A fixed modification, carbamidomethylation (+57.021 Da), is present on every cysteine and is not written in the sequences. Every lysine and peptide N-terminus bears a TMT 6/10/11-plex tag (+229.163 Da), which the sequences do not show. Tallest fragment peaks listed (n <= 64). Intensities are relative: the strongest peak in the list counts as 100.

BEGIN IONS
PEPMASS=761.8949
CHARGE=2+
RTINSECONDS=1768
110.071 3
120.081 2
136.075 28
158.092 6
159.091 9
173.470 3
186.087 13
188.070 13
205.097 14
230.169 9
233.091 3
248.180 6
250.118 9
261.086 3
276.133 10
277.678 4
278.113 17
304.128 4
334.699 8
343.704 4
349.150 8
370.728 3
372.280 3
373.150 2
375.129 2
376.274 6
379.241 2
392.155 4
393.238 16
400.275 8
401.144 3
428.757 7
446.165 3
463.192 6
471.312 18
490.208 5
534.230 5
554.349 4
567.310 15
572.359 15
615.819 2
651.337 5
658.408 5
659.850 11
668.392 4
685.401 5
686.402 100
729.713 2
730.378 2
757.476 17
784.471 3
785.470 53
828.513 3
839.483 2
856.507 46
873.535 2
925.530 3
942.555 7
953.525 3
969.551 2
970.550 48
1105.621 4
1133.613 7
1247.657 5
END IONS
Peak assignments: 205.097 is y1 +W, 276.133 is y2 +A, 400.275 is b2 +GL, 471.312 is b3 +A, 572.359 is b4 +T, 686.402 is b5 +N, 785.470 is b6 +V, 856.507 is b7 +A, 970.550 is b8 +N, 1133.613 is b9 +Y, 1247.657 is b10 +N, 373.150 is y3-NH3, 554.349 is b4-H2O, 668.392 is b5-H2O, 839.483 is b7-NH3, 953.525 is b8-NH3, 372.280 is a2, 658.408 is a5, 757.476 is a6, 828.513 is a7, 942.555 is a8, 1105.621 is a9, 158.092 is internal AN-CO, 186.087 is internal AN, 250.118 is internal NY-CO, 278.113 is internal NY, 349.150 is internal ANY, 392.155 is internal NYN, 463.192 is internal ANYN, 136.075 is imm(Y), 159.091 is imm(W), 230.169 is whole tag
Peptide: GLATNVANYNAW
Posterior probability: 99%
Modified residues: only the fixed ones; Molecular formula: C66[13C]4H104N17[15N]O20; Calculated monoisotopic mass: 1521.7779 Da; Error: -1.7 ppm; Backbone bonds with an ion: 10 of 11; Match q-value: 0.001; Protein's organism: Chaetomium thermophilum; Stretches of unproven order: G1-L2

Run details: Derived from Thermochaetoides thermophila. Experimental condition: strain: CGMCC 3.17990; material: mycelium; medium: CCM medium; time: 3 days growth; temperature: 30, 50 and 55 °C mixed in one TMT set; fraction: 13. Protein digestion was performed with trypsin. Fragment spectra were generated by HCD and measured on Q Exactive Plus.